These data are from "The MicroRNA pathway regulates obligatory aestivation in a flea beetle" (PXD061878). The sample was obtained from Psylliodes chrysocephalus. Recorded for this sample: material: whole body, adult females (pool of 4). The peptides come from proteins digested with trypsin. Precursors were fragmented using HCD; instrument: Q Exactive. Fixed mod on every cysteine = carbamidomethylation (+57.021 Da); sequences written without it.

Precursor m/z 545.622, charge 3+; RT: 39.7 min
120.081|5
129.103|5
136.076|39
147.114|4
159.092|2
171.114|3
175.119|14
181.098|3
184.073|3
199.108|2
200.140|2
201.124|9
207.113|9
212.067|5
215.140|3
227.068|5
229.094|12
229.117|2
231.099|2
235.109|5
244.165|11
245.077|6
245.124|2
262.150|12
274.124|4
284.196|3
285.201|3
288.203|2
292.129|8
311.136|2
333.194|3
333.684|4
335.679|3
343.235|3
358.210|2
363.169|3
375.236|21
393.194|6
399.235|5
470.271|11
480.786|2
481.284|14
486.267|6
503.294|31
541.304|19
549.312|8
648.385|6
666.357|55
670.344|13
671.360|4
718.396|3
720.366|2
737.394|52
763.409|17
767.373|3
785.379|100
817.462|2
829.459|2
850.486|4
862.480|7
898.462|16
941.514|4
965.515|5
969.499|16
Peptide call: RIEAAEDIAYQLSR 99%
Modified residues: none; Formula: C70H115N21O24; Monoisotopic mass: 1633.8424 Da; Intensity explained: 75%; Cleavages seen: 11 of 13; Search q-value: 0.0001; Species: Psylliodes chrysocephalus; Neutral mass: 1633.844 Da; Order not fixed by the main ion series: R1-E3
Matched peaks:
120.081|5 n/a
129.103|5 n/a
136.076|39 Imm-Y
147.114|4 n/a
159.092|2 n/a
171.114|3 n/a
175.119|14 y1
181.098|3 n/a
184.073|3 n/a
199.108|2 n/a
200.140|2 n/a
201.124|9 internal-LS
207.113|9 internal-AY-28
212.067|5 n/a
215.140|3 n/a
227.068|5 internal-ED-18
229.094|12 n/a
229.117|2 internal-DI
231.099|2 n/a
235.109|5 internal-AY
244.165|11 n/a
245.077|6 internal-ED
245.124|2 y2-17
262.150|12 y2
274.124|4 n/a
284.196|3 n/a
285.201|3 n/a
288.203|2 n/a
292.129|8 internal-YQ
311.136|2 n/a
333.194|3 n/a
333.684|4 y5^2
335.679|3 b6^2
343.235|3 n/a
358.210|2 y3-17
363.169|3 internal-AYQ
375.236|21 y3
393.194|6 b7^2
399.235|5 b3
470.271|11 b4
480.786|2 n/a
481.284|14 n/a
486.267|6 y4-17
503.294|31 y4
541.304|19 b5
549.312|8 n/a
648.385|6 n/a
666.357|55 y5
670.344|13 n/a
671.360|4 n/a
718.396|3 n/a
720.366|2 y6-17
737.394|52 y6
763.409|17 n/a
767.373|3 b7-18
785.379|100 b7
817.462|2 n/a
829.459|2 n/a
850.486|4 y7
862.480|7 n/a
898.462|16 b8
941.514|4 n/a
965.515|5 y8
969.499|16 b9